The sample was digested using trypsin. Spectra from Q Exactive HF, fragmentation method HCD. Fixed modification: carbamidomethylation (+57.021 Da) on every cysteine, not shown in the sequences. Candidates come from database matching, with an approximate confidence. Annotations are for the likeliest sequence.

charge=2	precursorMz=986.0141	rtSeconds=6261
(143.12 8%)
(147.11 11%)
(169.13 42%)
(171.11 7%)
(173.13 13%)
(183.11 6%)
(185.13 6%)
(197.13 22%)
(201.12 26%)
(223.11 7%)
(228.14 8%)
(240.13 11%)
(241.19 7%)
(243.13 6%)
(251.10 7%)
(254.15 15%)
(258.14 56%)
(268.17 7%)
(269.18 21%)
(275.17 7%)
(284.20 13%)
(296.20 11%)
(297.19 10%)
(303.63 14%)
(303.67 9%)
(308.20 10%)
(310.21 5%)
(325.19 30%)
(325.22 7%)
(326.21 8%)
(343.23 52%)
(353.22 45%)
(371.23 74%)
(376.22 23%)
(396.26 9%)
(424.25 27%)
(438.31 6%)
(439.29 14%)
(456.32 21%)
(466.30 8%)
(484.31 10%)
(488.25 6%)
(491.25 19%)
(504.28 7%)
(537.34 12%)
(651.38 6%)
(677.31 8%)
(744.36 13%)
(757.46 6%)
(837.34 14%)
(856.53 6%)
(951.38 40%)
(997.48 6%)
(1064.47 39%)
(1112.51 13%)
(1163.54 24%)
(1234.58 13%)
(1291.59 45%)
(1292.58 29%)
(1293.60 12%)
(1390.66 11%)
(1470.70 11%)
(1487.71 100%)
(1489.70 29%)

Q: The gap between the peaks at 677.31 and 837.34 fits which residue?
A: The residue mass of cysteine (C) with carbamidomethylation is 160.03, which matches the gap of 160.03.

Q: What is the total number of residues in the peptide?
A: 20 amino acid residues.

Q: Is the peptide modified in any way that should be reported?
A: Yes. To be listed: deamidation on N16.

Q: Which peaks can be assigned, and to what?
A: 143.12 is LG-CO internal; 147.11 is y1; 169.13 is PV-CO internal; 171.11 is LG internal; 173.13 is a2; 183.11 is b2-H2O; 197.13 is PV internal; 201.12 is b2; 228.14 is IN internal; 254.15 is PVG internal; 258.14 is y3-NH3; 268.17 is GLP internal; 275.17 is y3; 284.20 is LGL internal; 296.20 is b3-H2O; 310.21 is LPV internal; 325.19 is PVGA internal; 343.23 is a4; 353.22 is b4-H2O; 371.23 is b4; 376.22 is y4; 424.25 is PVGAV internal; 456.32 is a5; 466.30 is b5-H2O; 484.31 is b5; 491.25 is y5; 537.34 is PVGAVI internal; 677.31 is y7; 744.36 is y15++; 837.34 is y8; 951.38 is y9; 1064.47 is y10; 1163.54 is y11; 1234.58 is y12; 1291.59 is y13; 1390.66 is y14; 1470.70 is y15-NH3; 1487.71 is y15

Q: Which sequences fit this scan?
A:
1. ISLGLPVGAVINCADN[Deamidated]TGAK, 0.99

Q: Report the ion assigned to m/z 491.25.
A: The peak at m/z 491.25 comes from y5, that is, the last 5 residues (NTGAK), charge 1+.